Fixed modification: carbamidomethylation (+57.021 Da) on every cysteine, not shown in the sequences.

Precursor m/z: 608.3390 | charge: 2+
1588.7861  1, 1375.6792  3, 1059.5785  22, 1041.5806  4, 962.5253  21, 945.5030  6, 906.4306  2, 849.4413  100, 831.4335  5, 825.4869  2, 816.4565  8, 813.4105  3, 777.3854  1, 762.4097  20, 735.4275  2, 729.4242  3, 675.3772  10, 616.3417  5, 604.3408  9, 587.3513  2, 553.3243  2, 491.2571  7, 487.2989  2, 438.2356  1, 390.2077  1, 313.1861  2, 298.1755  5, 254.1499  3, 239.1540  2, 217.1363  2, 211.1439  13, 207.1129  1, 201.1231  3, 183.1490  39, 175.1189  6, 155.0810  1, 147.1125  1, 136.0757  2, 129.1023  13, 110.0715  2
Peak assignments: 175.1189 [y(1)], 390.2077 [y(3)], 491.2571 [y(4)], 604.3408 [y(5)], 675.3772 [y(6)], 762.4097 [y(7)], 849.4413 [y(8)], 962.5253 [y(9)], 1059.5785 [y(10)], 254.1499 [b(3)], 831.4335 [y(8)-18], 945.5030 [y(9)-17], 129.1023 [a(2)], 183.1490 [internal-PI-28], 201.1231 [internal-IS], 211.1439 [internal-PI], 298.1755 [internal-PIS]
Best hit: GVPISSALTQSR
Confidence: high
PTMs: none
Elemental formula: C51H90N16O18
Mass error: +1.3 ppm
Share of listed intensity explained: 83%
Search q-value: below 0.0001
Source protein: Nascent polypeptide-associated complex subunit alpha, muscle-specific form (Naca, P70670)
Observed mass: 1214.663 Da

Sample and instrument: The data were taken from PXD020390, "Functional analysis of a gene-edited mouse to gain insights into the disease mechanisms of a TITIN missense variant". Derived from Mus musculus. Sample details: material: heart. The proteins underwent trypsin digestion. Spectra from Q Exactive.